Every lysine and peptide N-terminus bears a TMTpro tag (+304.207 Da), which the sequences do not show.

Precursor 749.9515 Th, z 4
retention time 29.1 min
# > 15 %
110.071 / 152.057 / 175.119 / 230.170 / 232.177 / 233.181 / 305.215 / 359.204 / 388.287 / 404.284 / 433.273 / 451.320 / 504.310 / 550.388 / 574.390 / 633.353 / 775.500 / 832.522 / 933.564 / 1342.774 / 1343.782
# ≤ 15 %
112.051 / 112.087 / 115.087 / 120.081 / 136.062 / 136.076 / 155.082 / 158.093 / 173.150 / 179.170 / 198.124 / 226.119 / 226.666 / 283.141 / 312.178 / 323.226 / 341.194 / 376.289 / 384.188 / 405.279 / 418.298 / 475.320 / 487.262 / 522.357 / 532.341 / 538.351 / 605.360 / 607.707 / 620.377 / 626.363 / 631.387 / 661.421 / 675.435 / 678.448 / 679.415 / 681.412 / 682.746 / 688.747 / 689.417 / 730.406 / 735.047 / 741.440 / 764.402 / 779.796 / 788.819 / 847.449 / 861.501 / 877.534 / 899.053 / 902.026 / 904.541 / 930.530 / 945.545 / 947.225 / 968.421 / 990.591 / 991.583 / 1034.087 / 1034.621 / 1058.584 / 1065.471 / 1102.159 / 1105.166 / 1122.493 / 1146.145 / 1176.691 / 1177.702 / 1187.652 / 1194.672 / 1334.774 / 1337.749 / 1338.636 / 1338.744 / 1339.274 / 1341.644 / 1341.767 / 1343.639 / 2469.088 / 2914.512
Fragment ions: y1+ at 451.32, b3+ at 633.35, cleaved tag at 305.22, b1+ at 433.27, y2+ at 550.39, y5+ at 832.52, b2+ at 504.31, y4+ at 775.50, y6+ at 933.56, a3+ at 605.36, b13+++ at 741.44, a1+ at 405.28, y3+ at 678.45, y7+ at 1034.62, b11+++ at 688.75, b4+ at 730.41, y3-NH3+ at 661.42, y9+ isotope at 1177.70, b9+++ at 631.39, y9+ at 1176.69, int. GPQ at 283.14, y14+++ at 788.82, b8+++ at 607.71, int. TGPQ at 384.19
Peptide: QAEPPKKEAATTGPQVK
Match confidence: 99%
PTMs: only the fixed ones; Mass error: -1.5 ppm; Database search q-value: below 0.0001; Source protein: Zinc finger CCCH domain-containing protein 18 (ZC3H18, Q86VM9); Species: Homo sapiens; Residues whose order the peaks leave open: P5-E8

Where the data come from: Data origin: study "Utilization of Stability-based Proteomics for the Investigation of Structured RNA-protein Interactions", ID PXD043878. The sample under study is from Homo sapiens. Experimental condition: strain: LNCaP; material: nuclear lysate. Digestion of the proteins employed trypsin. Peptides were fragmented with HCD and the spectra were recorded on Orbitrap Exploris 480.